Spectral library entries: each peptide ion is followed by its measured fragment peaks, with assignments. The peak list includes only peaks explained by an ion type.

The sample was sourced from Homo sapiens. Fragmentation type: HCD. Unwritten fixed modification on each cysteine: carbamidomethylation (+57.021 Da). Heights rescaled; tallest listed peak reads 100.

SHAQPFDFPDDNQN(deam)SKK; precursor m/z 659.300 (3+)
120.0816=94.6 imm(F)
129.1033=19.2 y1-H2O+
213.0884=11.3 int. PD
225.0994=66.1 b2+
296.1374=29.5 b3+
328.1164=6.9 int. PDD
360.1581=48.1 int. PFD
362.2413=24.8 y3+
392.1762=18.0 b7++
396.2006=6.6 a4+
424.1966=85.9 b4+
477.2709=21.7 y4+
515.2354=15.2 y9-NH3++
523.7444=89.5 y9++
597.2760=35.7 y10++
685.2494=15.9 int. PDDNQN(deam)
719.3691=17.9 y6+
776.8522=30.7 y13++
783.3433=88.2 b7+
834.4021=27.7 y7+
876.3999=11.7 y15++
930.4169=42.0 b8+
932.4036=6.9 y8-NH3+
949.4286=40.4 y8+
1028.4695=13.5 y9-H2O+
1029.4641=14.1 y9-NH3+
1046.4811=100.0 y9+
How sure: probable, 95%

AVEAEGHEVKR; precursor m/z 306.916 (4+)
110.0726=16.9 imm(H)
143.1192=84.3 a2+
167.0943=8.8 int. GH-CO
171.1143=20.1 b2+
173.0936=17.9 int. EA-CO
175.1206=39.3 y1+
183.0782=22.1 int. EA-H2O
195.0895=21.5 int. GH
201.0891=8.4 int. EA
201.1252=18.8 int. VE-CO
201.6466=15.7 y3++
229.1199=8.3 int. VE
257.1630=7.2 y4-H2O++
303.2165=27.7 y2+
324.1333=13.1 int. EGH
334.6984=47.4 y5++
363.2093=100.0 y6++
402.2860=33.3 y3+
418.7260=97.1 y7-H2O++
427.7314=45.7 y7++
463.2505=54.0 y8++
513.3192=7.2 y4-H2O+
518.7672=30.3 y9-H2O++
527.7723=19.6 y9++
531.3299=68.6 y4+
668.3897=7.6 y5+
725.4110=18.1 y6+
How sure: secure, 99%